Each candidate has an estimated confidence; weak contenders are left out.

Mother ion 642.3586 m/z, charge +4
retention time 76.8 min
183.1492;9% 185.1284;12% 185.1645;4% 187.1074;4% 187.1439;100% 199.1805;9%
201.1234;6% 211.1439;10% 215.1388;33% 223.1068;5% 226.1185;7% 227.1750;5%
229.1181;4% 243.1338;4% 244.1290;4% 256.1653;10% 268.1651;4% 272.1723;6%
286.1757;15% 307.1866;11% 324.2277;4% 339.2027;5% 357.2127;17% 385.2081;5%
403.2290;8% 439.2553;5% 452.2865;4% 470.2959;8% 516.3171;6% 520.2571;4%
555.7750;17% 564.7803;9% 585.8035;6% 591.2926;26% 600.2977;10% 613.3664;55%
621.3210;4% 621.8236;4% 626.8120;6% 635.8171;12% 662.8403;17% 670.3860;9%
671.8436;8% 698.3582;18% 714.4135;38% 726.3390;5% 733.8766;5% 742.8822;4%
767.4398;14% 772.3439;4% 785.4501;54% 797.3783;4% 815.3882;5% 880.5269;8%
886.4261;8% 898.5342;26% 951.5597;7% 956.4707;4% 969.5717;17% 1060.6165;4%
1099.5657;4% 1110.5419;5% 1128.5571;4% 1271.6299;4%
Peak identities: [(403.23, "y3"), (516.32, "y4"), (613.37, "y5"), (307.19, "y5++"), (714.41, "y6"), (785.45, "y7"), (898.53, "y8"), (969.57, "y9"), (215.14, "b2"), (286.18, "b3"), (357.21, "b4"), (470.30, "b5"), (1099.57, "b11"), (585.80, "b12++"), (621.32, "b13++"), (671.84, "b14++"), (742.88, "b16++"), (767.44, "y7-H2O"), (880.53, "y8-H2O"), (951.56, "y9-H2O"), (268.17, "b3-H2O"), (339.20, "b4-H2O"), (452.29, "b5-H2O"), (662.84, "b14-H2O++"), (698.36, "b15-H2O++"), (733.88, "b16-H2O++"), (187.14, "a2"), (183.15, "int. PL-CO"), (185.13, "int. IA"), (199.18, "int. LL-CO"), (201.12, "int. LD-CO"), (211.14, "int. PL"), (227.18, "int. LL"), (229.12, "int. LD"), (243.13, "int. IE"), (244.13, "int. DK"), (256.17, "int. IAA"), (324.23, "int. PLL"), (385.21, "int. AAIE"), (439.26, "int. PLLD"), (621.82, "b13++ iso1")]
Proposed sequence: TIAAIEAGDKEAATAALAIATPLLDR - 0.99
Monoisotopic mass: 2565.4014 Da
Precursor error: +1.5 ppm
Explained intensity: 78%
Cleavages seen: 16 of 25
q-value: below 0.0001
From protein: Small ribosomal subunit protein bS20 (rpsT, B6EMY3)
Taxon: Aliivibrio salmonicida
Measured neutral mass: 2565.405 Da
Residues the ladder does not order: T1-I2, E6-E11, L24-R26

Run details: The origin of the sample is Aliivibrio salmonicida LFI1238. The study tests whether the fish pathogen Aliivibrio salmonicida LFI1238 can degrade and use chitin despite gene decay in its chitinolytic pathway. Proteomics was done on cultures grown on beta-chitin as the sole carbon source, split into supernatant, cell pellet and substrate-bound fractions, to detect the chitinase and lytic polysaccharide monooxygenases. The sample: strain: LFI1238; medium: minimal medium with 1% beta-chitin as sole carbon source; time: mid-exponential phase. The digestion used trypsin. Measured on Q Exactive (HCD).